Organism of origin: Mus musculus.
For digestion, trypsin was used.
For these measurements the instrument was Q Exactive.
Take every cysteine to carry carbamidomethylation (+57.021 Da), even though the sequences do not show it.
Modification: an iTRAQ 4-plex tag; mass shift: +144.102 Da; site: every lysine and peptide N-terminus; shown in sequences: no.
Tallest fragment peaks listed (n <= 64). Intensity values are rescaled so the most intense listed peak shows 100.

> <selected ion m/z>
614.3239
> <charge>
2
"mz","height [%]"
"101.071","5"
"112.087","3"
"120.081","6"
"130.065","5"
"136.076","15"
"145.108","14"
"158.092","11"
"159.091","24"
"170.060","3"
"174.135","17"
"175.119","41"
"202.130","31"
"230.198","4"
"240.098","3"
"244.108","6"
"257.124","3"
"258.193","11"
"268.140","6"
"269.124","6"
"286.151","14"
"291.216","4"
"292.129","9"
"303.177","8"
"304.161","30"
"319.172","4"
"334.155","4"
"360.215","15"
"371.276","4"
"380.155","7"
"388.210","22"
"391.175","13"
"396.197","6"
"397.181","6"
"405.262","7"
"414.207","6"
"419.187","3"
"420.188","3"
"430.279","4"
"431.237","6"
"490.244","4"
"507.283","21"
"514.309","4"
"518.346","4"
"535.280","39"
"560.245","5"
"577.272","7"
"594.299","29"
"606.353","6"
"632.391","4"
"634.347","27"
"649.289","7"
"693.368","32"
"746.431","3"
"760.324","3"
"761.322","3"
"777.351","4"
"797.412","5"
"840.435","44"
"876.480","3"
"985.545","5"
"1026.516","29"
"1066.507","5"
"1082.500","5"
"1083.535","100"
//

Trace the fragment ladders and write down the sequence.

Precursor: m/z 614.3239; charge: 2+; neutral mass: 1226.633 Da.

Reading the y ions from the C-terminus, with water plus a proton (19.018) as the start:
y1 175.119: +156.101 = R
y2 303.177: +128.058 = Q
y3 431.237: +128.060 = Q
y4 594.299: +163.062 = Y
y5 693.368: +99.069 = V
y6 840.435: +147.067 = F
y7 1026.516: +186.081 = W
Step from the final y ion to the whole peptide (MH+): 201.12 = G with the terminal +144.10

The b series goes from the N-terminus, and its starting value is a proton (1.007):
b1 202.130: +201.123 = G with the terminal +144.10
b2 388.210: +186.080 = W
b3 535.280: +147.070 = F
b4 634.347: +99.067 = V
b5 797.412: +163.065 = Y
Interval from the last b ion to the full peptide (MH+ less H2O): 412.22 = residues left unassigned

GWFVYQQR is the matched peptide, and its calculated mass is 1226.632 Da.

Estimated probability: 0.99
Annotation:
m/z 840.435: y6
m/z 175.119: y1
m/z 535.280: b3
m/z 693.368: y5
m/z 202.130: b1
m/z 1026.516: y7
m/z 594.299: y4
m/z 634.347: b4
m/z 159.091: imm W
m/z 388.210: b2
m/z 507.283: a3
m/z 174.135: a1
m/z 136.076: imm Y
m/z 360.215: a2
m/z 286.151: y2-NH3
m/z 145.108: whole tag
m/z 158.092: y1-NH3
m/z 292.129: int YQ
m/z 303.177: y2
m/z 577.272: y4-NH3
m/z 120.081: imm F
m/z 606.353: a4
m/z 414.207: y3-NH3
m/z 431.237: y3
m/z 797.412: b5
m/z 101.071: imm Q
m/z 334.155: int WF
m/z 112.087: imm R-NH3
m/z 420.188: int YQQ
m/z 257.124: int QQ